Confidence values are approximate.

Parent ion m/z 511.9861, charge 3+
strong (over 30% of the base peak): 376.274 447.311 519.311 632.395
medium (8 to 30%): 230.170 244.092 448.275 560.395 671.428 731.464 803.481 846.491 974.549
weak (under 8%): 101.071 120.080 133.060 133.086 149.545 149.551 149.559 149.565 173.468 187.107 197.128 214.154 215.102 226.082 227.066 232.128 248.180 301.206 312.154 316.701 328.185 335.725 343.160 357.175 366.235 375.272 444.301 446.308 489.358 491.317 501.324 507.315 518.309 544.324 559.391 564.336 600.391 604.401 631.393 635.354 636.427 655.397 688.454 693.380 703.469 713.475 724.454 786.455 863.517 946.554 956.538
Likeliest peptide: [TMT6plex]-AFALVDQLAK[TMT6plex]
Chance of being right: 0.99
Precursor error: +2.1 ppm | Bonds covered: 9 of 9 | From protein: Peroxisomal membrane protein PEX14 (CTHT_0043690, G0S8W7) | Stretches of unproven order: none
Labelled peaks: 447.31: y2, 632.40: b4, 519.31: b3, 376.27: y1, 560.40: y3, 731.46: b5, 846.49: b6, 974.55: b7, 244.09: int. DQ, 671.43: y4-NH3, 230.17: tag ion, 448.28: b2, 803.48: y5, 215.10: int. VD, 688.45: y4, 604.40: a4, 301.21: b1, 946.55: a7, 491.32: a3, 786.46: y5-NH3, 120.08: imm F, 343.16: int. VDQ, 328.19: int. LVD, 703.47: a5, 187.11: int. VD-CO, 956.54: b7-H2O, 101.07: imm Q, 357.18: int. DQL

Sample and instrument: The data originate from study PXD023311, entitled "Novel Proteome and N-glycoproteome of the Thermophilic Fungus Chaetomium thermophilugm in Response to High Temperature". This sample is of Thermochaetoides thermophila origin. Protease for the digest: trypsin. Measured on Q Exactive Plus (HCD).